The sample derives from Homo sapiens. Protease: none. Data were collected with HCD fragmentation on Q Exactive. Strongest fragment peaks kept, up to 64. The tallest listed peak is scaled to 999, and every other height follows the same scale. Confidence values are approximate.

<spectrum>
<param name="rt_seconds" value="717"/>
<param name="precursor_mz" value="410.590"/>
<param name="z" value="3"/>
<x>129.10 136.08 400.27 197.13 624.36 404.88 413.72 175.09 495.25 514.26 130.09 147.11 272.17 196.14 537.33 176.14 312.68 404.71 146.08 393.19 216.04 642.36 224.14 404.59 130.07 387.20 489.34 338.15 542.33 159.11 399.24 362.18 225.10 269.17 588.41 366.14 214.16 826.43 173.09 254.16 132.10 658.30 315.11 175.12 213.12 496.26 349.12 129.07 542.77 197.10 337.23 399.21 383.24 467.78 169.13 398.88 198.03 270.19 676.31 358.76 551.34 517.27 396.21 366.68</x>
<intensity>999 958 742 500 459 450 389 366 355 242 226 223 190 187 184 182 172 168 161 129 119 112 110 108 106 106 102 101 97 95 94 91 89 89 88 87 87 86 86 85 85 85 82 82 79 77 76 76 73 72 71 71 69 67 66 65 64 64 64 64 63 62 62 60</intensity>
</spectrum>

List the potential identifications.
RLEDKVKTLK
Confidence in the match: very strong
Alternative assignments: -

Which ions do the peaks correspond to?
129.10 is y1-H2O, 130.09 is y1-NH3, 147.11 is y1, 270.19 is b2, 358.76 is y6++, 399.24 is b3, 404.59 is precursor-H2O+++, 489.34 is y4, 514.26 is b4, 537.33 is y9++, 542.33 is b9++, 588.41 is y5, 642.36 is b5

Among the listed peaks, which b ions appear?
b2, b3, b4, b5 and b9.